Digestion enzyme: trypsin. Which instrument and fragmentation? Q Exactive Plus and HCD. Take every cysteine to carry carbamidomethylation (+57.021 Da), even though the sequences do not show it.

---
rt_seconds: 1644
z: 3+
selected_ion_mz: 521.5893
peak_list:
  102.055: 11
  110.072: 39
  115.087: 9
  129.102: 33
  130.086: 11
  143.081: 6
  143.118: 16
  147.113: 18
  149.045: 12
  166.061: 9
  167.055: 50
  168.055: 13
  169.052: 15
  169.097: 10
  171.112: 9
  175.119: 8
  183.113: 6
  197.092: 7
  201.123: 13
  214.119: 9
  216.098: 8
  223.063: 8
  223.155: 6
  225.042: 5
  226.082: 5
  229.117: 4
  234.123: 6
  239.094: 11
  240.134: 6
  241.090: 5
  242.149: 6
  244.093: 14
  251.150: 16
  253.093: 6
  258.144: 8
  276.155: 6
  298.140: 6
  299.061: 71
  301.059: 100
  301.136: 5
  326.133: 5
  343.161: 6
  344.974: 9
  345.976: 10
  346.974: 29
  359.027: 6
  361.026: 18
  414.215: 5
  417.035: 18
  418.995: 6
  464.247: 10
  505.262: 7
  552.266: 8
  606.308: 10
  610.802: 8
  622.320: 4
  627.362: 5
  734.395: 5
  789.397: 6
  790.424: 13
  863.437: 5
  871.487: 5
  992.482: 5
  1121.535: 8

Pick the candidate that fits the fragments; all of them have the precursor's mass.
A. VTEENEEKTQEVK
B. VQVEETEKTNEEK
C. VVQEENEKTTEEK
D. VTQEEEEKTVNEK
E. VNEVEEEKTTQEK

E, namely VNEVEEEKTTQEK. For the b and y ions, the match counts are 2 for A, 2 for B, 2 for C, 3 for D and 11 for E.

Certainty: 99%
Interpreted peaks:
102.055	imm(E)
129.102	y1-H2O
130.086	y1-NH3
147.113	y1
197.092	b2-NH3
214.119	b2
258.144	y2-H2O
276.155	y2
326.133	b3-NH3
343.161	b3
505.262	y4
552.266	y9-H2O++
606.308	y5
610.802	y10++
734.395	y6
863.437	y7
992.482	y8
1121.535	y9